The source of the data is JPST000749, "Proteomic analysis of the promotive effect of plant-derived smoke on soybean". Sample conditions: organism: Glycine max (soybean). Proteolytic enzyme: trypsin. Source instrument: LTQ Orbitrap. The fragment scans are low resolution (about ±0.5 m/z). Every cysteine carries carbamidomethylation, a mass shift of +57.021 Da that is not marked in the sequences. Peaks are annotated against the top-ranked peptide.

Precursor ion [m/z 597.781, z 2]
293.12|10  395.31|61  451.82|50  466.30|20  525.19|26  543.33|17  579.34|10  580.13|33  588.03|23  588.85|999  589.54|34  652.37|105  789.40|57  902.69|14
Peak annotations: 466.30 = y3 +QYR, 652.37 = y5 +GE, 789.40 = y6 +H, 395.31 = y6²⁺, 451.82 = y7²⁺ +I, 293.12 = b2 +EY, 543.33 = b4 +IH, 525.19 = b4-H2O, 588.85 = prec-H2O²⁺, 589.54 = prec-NH3²⁺
Possible peptides: {"EYIHGEQYR": "99%"}
Modifications: none; Monoisotopic mass: 1193.5465 Da; Matched intensity: 95%; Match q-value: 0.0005; Neutral mass: 1193.547 Da